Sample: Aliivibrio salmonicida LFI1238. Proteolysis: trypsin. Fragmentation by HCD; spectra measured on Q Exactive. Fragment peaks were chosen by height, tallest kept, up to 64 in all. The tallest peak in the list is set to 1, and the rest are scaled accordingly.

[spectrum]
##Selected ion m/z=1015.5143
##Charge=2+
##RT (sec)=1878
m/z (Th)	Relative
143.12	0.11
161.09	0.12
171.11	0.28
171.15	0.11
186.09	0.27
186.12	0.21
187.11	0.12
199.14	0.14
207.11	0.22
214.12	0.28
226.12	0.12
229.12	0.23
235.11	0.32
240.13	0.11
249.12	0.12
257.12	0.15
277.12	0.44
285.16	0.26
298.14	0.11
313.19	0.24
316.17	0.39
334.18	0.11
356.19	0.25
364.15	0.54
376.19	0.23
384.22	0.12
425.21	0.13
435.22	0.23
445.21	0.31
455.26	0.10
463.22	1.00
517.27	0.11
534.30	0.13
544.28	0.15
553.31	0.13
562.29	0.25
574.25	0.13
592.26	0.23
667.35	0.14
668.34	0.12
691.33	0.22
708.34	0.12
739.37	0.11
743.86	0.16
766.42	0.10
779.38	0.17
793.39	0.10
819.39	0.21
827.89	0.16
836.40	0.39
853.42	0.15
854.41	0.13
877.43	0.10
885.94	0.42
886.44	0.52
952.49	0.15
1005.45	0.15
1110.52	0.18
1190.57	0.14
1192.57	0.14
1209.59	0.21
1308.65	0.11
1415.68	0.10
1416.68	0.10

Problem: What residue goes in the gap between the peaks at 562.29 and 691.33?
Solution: The separation is 129.04, consistent with glutamate (E) at residue mass 129.04.

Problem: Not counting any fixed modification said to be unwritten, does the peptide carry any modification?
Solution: Yes - deamidation on Q9.

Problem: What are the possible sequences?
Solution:
1) VSFEVEQGQ[Deamidated]KGPQAANVVAA - fairly confident
2) VSFEVEQ[Deamidated]GQKGPQAANVVAA - doubtful
Same sequence; the site is what is uncertain.

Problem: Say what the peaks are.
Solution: 161.09 -> y2 | 187.11 -> b2 | 334.18 -> b3 | 463.22 -> b4 | 562.29 -> b5 | 691.33 -> b6 | 819.39 -> b7 | 1005.45 -> b9 | 1190.57 -> b11 | 1415.68 -> b13 | 708.34 -> b13^2+ | 743.86 -> b14^2+ | 779.38 -> b15^2+ | 836.40 -> b16^2+ | 885.94 -> b17^2+ | 316.17 -> b3-H2O | 445.21 -> b4-H2O | 544.28 -> b5-H2O | 827.89 -> b16-NH3^2+ | 877.43 -> b17-NH3^2+ | 435.22 -> a4 | 534.30 -> a5 | 257.12 -> int. AAN | 285.16 -> int. ANV | 313.19 -> int. NVV | 356.19 -> int. AANV | 364.15 -> int. SFE | 376.19 -> int. FEV | 384.22 -> int. ANVV | 886.44 -> b17^2+ iso1 | 1416.68 -> b13 iso1

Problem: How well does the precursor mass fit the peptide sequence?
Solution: With a calculated m/z of 1015.5131, the error comes to +1.2 ppm.

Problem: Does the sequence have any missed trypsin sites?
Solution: Yes, 1: after K10.